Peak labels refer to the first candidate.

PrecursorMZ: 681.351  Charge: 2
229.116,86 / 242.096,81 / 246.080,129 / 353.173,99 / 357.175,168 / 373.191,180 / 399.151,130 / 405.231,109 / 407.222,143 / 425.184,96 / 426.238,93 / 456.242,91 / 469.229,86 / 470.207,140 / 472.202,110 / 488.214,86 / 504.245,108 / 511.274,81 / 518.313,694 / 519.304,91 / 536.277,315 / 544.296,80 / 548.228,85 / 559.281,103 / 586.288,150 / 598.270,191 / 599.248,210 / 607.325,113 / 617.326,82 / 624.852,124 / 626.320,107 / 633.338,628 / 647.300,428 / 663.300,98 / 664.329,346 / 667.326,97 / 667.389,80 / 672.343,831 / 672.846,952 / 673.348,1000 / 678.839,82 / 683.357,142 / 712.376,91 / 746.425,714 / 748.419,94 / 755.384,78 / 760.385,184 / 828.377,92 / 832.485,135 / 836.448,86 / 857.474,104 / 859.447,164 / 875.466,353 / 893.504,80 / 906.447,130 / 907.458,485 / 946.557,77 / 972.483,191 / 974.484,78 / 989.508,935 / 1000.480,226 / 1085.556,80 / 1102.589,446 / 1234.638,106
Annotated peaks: 242.10 = b2-H2O+, 357.18 = internal-LNE, 373.19 = b3+, 405.23 = y3+, 470.21 = b4-NH3+, 472.20 = internal-NELD, 488.21 = internal-MLNE, 518.31 = y4+, 598.27 = b5-H2O+, 599.25 = b5-NH3+, 617.33 = y10++, 633.34 = y5+, 672.34 = parent-H2O++, 672.85 = parent-H2O++ isotope, 673.35 = parent-H2O++ 2nd isotope, 746.43 = y6+, 875.47 = y7+, 972.48 = y8-NH3+, 989.51 = y8+, 1085.56 = y9-NH3+, 1102.59 = y9+
Leading candidate: QMLNELDIVMR, 99%
PTMs: none; Elemental formula: C57H100N16O18S2; Order not fixed by the main ion series: V9-R11

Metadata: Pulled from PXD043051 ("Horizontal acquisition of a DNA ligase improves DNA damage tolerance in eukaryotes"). Organism of origin: Adineta vaga. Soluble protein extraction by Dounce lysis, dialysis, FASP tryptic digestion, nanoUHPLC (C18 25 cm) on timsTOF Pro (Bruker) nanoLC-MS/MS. The sample: material: whole animal soluble protein extract. The digesting enzyme was trypsin. The data come from timsTOF Pro.